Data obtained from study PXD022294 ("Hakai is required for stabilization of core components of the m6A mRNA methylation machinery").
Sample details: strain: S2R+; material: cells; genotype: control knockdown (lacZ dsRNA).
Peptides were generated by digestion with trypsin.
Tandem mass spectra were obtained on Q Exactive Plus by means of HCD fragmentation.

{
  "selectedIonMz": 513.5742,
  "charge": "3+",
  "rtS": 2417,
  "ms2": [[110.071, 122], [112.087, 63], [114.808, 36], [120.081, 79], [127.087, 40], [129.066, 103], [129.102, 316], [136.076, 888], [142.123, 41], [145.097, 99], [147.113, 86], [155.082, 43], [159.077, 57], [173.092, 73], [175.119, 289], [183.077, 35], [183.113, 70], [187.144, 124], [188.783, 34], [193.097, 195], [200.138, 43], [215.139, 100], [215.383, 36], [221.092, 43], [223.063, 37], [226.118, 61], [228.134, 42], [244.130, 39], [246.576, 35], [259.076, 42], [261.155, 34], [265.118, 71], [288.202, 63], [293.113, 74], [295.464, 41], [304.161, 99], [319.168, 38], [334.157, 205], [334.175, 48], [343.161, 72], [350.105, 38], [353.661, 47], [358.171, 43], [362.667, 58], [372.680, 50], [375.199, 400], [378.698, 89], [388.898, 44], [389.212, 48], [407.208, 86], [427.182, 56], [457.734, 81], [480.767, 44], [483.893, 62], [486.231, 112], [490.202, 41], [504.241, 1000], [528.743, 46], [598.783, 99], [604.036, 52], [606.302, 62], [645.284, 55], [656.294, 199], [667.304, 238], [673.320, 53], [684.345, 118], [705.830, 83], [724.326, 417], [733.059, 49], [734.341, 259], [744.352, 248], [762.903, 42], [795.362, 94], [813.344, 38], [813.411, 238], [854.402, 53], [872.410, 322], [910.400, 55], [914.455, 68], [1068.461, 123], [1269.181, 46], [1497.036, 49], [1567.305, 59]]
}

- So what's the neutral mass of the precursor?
  1537.701 Da, found by subtracting 1.00728 from the m/z and multiplying the difference by 3.

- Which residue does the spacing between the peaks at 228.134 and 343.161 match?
  Gap of 115.027 observed, consistent with residue mass 115.027 for aspartate (D).

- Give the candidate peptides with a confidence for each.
  AGVDKGTDAGYEAER
Conf.: 0.99
Lower-ranked matches: none

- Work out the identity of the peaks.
  y1 175.119, y2 304.161, y3 375.199, y4 504.241, y5 667.304, y5++ 334.157, y6 724.326, y6++ 362.667, y7 795.362, y10 1068.461, y11++ 598.783, y12++ 656.294, y13++ 705.830, y14++ 734.341, b2 129.066, b3 228.134, b4 343.161, b8 744.352, b8++ 372.680, b10 872.410, y3-NH3 358.171, y4-H2O 486.231, y6-H2O++ 353.661, b10-H2O 854.402, a3 200.138, internal GT 159.077, internal GY-CO 193.097, internal GY 221.092, internal DK 244.130, internal YE-CO 265.118, internal YE 293.113, immonium R-NH3 112.087, immonium Y 136.076